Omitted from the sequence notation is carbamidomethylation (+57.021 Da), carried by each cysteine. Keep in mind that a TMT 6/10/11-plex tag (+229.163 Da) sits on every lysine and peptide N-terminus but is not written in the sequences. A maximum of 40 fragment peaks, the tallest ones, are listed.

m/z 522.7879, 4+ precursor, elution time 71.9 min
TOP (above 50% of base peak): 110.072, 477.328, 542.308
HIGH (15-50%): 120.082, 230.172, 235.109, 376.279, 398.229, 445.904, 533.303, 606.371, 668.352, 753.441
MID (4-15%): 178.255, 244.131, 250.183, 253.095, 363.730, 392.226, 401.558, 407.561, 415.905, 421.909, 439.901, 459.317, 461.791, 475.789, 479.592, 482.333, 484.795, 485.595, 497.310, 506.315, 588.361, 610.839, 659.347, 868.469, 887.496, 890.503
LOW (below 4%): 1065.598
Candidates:
  LRP[+15.9949]NIEDHDFETK, 75%
Neutral mass: 2087.122 Da
Identified fragments: [(376.28, "y1+"), (477.33, "y2+"), (606.37, "y3+"), (753.44, "y4+"), (868.47, "y5+"), (250.18, "b2++"), (363.73, "b4++"), (484.80, "b6++"), (542.31, "b7++"), (610.84, "b8++"), (407.56, "b8+++"), (668.35, "b9++"), (445.90, "b9+++"), (459.32, "y2-H2O+"), (588.36, "y3-H2O+"), (482.33, "b2-NH3+"), (475.79, "b6-H2O++"), (1065.60, "b7-H2O+"), (533.30, "b7-H2O++"), (659.35, "b9-H2O++"), (253.10, "int DH"), (110.07, "immonium H"), (120.08, "immonium F"), (230.17, "tag ion")]

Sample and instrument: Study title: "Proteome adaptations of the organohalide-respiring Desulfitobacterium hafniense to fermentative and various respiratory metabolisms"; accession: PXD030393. This sample is of Desulfitobacterium hafniense DCB-2 origin. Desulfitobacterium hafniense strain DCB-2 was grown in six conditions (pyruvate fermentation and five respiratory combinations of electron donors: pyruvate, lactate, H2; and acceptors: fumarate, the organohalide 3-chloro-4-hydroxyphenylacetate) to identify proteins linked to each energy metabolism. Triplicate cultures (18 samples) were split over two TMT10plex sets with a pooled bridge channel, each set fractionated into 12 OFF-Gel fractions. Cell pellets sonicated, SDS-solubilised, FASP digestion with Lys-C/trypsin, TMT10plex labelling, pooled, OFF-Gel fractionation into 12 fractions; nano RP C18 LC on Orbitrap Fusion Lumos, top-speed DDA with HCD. Sample details: strain: DCB-2; material: cells; extract: OFF-Gel peptide fraction; fraction: 03. The proteins were cleaved with trypsin. These are HCD spectra acquired on Orbitrap Fusion Lumos.